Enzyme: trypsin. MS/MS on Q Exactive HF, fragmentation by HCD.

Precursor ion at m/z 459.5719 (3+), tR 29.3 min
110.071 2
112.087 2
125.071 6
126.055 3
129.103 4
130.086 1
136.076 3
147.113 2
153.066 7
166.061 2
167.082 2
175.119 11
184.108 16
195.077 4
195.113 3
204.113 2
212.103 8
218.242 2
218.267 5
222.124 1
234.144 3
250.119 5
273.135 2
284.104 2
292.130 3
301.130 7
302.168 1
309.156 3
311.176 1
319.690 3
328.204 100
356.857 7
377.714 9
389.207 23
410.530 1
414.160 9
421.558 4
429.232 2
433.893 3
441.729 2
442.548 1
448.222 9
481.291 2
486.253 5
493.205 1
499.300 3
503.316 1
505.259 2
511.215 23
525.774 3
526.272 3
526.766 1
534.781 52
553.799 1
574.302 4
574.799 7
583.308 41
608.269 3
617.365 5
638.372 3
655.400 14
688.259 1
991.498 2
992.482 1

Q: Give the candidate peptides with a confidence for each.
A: NPPPNSDPNLRR (99%)

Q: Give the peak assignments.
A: 112.09 [imm(R-NH3)], 175.12 [y1], 184.11 [a2], 195.08 [b2-NH3], 195.11 [internal PP], 212.10 [b2], 292.13 [b3-NH3], 309.16 [b3], 319.69 [y5-NH3++], 328.20 [y5++], 356.86 [y9+++], 389.21 [y10+++], 414.16 [internal PNSD], 421.56 [y11+++], 429.23 [y7++], 481.29 [internal PNLR], 486.25 [y8++], 511.22 [internal PPNSD], 525.77 [y9-H2O++], 526.27 [y9-NH3++], 534.78 [y9++], 574.30 [y10-H2O++], 574.80 [y10-NH3++], 583.31 [y10++], 608.27 [internal PPPNSD], 638.37 [y5-NH3], 655.40 [y5]